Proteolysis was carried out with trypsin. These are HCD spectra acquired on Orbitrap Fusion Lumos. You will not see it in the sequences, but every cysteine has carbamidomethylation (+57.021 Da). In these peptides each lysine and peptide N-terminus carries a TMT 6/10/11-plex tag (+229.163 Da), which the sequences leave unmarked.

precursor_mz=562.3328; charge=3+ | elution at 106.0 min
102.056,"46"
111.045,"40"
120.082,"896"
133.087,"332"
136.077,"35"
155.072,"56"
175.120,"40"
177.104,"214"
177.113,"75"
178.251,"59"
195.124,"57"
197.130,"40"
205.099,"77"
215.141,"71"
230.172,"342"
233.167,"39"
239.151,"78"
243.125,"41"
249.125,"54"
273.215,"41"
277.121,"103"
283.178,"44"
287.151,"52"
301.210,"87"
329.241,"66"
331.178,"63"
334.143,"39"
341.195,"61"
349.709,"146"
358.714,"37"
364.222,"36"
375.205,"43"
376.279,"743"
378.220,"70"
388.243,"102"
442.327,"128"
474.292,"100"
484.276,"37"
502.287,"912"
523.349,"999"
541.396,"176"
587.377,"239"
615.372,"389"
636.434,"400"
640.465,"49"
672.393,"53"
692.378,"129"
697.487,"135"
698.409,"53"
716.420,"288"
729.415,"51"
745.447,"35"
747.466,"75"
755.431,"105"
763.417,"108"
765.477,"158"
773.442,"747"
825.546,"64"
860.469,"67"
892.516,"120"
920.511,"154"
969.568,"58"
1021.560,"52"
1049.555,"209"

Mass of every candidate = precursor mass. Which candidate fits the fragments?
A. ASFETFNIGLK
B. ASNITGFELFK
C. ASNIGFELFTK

Result: B, ASNITGFELFK.

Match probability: 99%
Peak annotations:
102.056	immonium E
120.082	immonium F
177.104	int GF-CO
197.130	int IT-H2O
205.099	int GF
215.141	int IT
230.172	intact tag
249.125	int FE-CO
273.215	a1
277.121	int FE
301.210	b1
334.143	int GFE
376.279	y1
388.243	b2
474.292	a3
484.276	b3-H2O
502.287	b3
523.349	y2
587.377	a4
615.372	b4
636.434	y3
698.409	b5-H2O
716.420	b5
745.447	a6
747.466	y4-H2O
755.431	b6-H2O
765.477	y4
773.442	b6
892.516	a7
920.511	b7
969.568	y6
1021.560	a8
1049.555	b8